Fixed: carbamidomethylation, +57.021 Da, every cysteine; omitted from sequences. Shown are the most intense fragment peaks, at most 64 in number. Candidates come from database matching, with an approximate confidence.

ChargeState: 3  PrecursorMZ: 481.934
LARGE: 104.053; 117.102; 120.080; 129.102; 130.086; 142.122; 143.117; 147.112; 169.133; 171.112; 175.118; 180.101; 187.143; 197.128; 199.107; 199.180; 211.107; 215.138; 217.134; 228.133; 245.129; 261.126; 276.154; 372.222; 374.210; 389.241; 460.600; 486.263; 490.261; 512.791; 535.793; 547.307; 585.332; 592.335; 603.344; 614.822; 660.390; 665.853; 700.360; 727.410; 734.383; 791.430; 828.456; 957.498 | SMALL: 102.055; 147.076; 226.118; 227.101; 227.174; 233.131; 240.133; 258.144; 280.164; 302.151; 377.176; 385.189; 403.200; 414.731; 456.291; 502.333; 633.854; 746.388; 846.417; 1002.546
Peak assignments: 147.112 y1; 372.222 y4; 486.263 y5; 585.332 y6; 700.360 y7; 828.456 y8; 414.731 y8++; 957.498 y9; 535.793 y10++; 592.335 y11++; 665.853 y12++; 261.126 b2; 374.210 b3; 129.102 y1-H2O; 130.086 y1-NH3; 258.144 y3-NH3; 633.854 y12-CH4SO++; 197.128 b2-CH4SO; 727.410 b6-NH3; 233.131 a2; 460.600 prec-CH4SO+++; 226.118 PGA internal; 102.055 imm E; 104.053 imm M
Peptide: LM(+15.99)LLEKDVNPGAK
Conf.: 0.99
Alternative assignments: none
Molecular formula: C63H110N16O20S
Calculated mass: 1442.7803 Da
Bonds covered: 10 of 12
From protein: Serine/arginine repetitive matrix protein 2 (Srrm2, Q8BTI8)
Position in protein: 96-108
Species: Mus musculus
Residues the ladder does not order: P10-A12

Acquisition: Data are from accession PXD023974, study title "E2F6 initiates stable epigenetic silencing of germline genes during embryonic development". Sample source (organism): Mus musculus. Conditions of this sample: strain: E14TG2a embryonic stem cells; material: nuclear extract; genotype: control (no tagged E2F6); treatment: anti-HA immunoprecipitation. The mass spectrometer was Q Exactive Plus.